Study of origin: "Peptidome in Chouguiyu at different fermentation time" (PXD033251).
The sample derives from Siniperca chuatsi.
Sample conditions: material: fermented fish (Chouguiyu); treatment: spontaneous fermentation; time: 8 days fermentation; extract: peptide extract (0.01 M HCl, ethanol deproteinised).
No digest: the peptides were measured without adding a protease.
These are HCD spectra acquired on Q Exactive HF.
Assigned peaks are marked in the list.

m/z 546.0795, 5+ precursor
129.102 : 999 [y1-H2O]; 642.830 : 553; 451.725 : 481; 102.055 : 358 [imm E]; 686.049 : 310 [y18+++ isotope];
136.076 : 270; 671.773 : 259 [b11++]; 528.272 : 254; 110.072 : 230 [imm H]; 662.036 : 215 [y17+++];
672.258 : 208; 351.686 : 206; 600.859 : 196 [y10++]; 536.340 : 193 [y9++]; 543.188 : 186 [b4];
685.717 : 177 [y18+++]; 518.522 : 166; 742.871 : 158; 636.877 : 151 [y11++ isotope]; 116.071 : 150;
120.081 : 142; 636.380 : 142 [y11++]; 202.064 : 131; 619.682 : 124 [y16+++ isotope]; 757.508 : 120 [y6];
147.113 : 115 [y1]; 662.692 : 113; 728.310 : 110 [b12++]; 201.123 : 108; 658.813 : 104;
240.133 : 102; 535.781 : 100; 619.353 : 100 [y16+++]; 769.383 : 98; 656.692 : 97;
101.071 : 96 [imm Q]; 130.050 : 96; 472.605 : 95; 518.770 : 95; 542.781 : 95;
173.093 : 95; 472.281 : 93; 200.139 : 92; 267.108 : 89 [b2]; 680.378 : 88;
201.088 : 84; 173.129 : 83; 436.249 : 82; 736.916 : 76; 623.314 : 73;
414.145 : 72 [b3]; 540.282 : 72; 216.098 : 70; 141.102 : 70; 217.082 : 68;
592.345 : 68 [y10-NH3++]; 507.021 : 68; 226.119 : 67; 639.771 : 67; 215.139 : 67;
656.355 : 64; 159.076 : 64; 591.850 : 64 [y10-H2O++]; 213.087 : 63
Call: HEM[+15.9949]EEAQERADIAESQVNKLRVK - very strong, 99%
Mods: oxidation on M3
Residues the ladder does not order: H1-E2, E8-D11, S15-V17, N18-V22